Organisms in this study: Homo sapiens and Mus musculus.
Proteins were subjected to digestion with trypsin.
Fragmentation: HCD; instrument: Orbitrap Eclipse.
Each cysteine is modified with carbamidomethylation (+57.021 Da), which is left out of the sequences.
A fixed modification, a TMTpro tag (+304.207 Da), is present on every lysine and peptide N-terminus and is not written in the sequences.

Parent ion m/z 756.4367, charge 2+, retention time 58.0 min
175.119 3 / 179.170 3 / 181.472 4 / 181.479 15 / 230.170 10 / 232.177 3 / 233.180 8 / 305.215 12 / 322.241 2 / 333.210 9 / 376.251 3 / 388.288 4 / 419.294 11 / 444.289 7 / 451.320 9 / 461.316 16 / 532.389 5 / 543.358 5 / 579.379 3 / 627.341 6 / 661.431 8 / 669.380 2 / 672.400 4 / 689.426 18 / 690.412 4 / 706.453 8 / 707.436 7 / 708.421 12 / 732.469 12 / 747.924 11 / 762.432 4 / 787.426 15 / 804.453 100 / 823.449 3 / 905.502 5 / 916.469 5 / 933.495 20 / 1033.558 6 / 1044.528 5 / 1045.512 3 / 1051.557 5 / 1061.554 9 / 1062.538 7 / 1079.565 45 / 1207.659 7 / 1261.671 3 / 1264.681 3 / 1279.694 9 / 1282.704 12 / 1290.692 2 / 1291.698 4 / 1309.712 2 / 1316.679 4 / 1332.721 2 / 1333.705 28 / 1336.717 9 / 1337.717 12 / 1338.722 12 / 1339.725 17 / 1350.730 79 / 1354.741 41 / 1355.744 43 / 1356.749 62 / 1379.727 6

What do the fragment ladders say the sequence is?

Given a precursor m/z of 756.4367 and a charge of 2+, the neutral mass equals 1510.859 Da.

y ions read from the C-terminal end; the starting point is water plus a proton (19.018):
y1 451.320: +432.302 = K(+304.21)
y2 579.379: +128.059 = Q
y3 708.421: +129.042 = E
y4 823.449: +115.028 = D
y6 1051.557: +228.108 = a mass that would fit D + L/I, or E + V, or M + P
Spacing between the final y ion and MH+: 460.31 = R with the terminal +304.21

b series | from N-terminus | start H+ (1.007):
b1 461.316: +460.309 = R with the terminal +304.21
b3 689.426: +228.110 = a mass that would fit D + L/I, or E + V, or M + P
b4 804.453: +115.027 = D
b5 933.495: +129.042 = E
b6 1061.554: +128.059 = Q
From: last b ion; to: whole peptide (MH+ - H2O); difference: 432.30 = K(+304.21)

What the steps support is R<228.110>DEQK; they leave the rest open.

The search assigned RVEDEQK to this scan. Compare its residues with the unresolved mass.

Gap 228.110 -> VE (228.111)
Whole peptide: calculated 1510.860 Da, measured 1510.859.

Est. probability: 99%
Identified fragments: [(804.453, "b4"), (933.495, "b5"), (689.426, "b3"), (461.316, "b1"), (787.426, "b4-NH3"), (708.421, "y3"), (305.215, "tag ion"), (747.924, "precursor-NH3^2"), (451.320, "y1"), (1061.554, "b6"), (661.431, "a3"), (1033.558, "y6-H2O"), (905.502, "a5"), (916.469, "b5-NH3"), (1044.528, "b6-NH3"), (1051.557, "y6"), (543.358, "b2-NH3"), (532.389, "a2"), (690.412, "y3-H2O"), (672.400, "b3-NH3"), (823.449, "y4"), (579.379, "y2")]